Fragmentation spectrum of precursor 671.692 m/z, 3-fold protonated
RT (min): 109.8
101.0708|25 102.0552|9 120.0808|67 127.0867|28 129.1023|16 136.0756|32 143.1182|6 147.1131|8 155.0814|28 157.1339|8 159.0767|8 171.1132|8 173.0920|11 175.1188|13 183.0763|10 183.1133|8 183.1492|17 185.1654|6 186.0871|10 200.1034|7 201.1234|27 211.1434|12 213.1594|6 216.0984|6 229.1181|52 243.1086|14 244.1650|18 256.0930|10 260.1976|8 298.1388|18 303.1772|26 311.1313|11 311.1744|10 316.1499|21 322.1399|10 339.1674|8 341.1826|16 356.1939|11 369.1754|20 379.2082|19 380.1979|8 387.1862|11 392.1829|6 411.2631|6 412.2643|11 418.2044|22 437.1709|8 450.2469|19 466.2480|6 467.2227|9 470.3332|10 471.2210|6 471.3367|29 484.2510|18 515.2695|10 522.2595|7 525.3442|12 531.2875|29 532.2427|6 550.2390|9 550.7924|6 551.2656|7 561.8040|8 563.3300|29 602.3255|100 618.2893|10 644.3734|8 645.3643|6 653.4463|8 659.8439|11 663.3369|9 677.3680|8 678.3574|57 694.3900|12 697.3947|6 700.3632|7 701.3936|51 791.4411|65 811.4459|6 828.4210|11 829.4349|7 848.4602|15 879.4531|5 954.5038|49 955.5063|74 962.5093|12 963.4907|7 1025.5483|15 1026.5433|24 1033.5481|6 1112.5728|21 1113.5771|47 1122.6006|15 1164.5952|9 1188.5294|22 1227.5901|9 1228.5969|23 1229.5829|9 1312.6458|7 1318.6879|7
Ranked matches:
- ANGLQPLPSATNFVAIDAGR as its M+1 isotope (90%)
Intensity explained: 32%
Precursor neutral mass: 2012.054 Da (M+1 peak)
Residues the ladder does not order: A1-N2, P6-L7, S9-T11, A18-G19
Labelled peaks: y1 (175.1188); y3 (303.1772); y4 (418.2044); y5 (531.2875); y6 (602.3255); y7 (701.3936); y8 (848.4602); y9 (962.5093); y13(2+) (659.8439); b2 (186.0871); b3 (243.1086); b4 (356.1939); b5 (484.2510); b7 (694.3900); b8 (791.4411); b12 (1164.5952); b4-NH3 (339.1674); b5-NH3 (467.2227); b7-NH3 (677.3680); int. PSATN (471.2210); int. PSATNF (618.2893); immonium Q (101.0708); immonium F (120.0808)
Probable second peptide in the scan: LDSAYLDIAGFR [z=2] - b2 (229.1181); b3 (316.1499); y3 (379.2082); b4 (387.1862); y4 (450.2469); y5 (563.3300); b6 (663.3369); y6 (678.3574); y8 (954.5038); y10 (1112.5728)

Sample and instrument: Cleaved with trypsin. Instrument = Orbitrap Exploris 480; fragmentation = HCD.